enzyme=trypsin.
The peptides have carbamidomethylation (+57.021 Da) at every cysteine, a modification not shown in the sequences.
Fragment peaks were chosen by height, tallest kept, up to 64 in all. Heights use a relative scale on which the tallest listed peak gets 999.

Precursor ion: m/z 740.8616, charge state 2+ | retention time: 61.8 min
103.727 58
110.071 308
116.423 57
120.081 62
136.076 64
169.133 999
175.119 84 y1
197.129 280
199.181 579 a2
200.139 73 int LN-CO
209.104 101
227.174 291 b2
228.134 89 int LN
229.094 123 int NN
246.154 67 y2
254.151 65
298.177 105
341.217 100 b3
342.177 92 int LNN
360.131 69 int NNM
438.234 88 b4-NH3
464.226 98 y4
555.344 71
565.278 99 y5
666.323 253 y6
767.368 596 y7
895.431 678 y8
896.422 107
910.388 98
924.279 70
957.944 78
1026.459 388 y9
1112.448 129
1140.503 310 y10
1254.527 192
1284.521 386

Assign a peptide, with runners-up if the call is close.
  ILNNMQTTTSMAR [probable, 90%]

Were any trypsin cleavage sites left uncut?
Missed cleavages: none.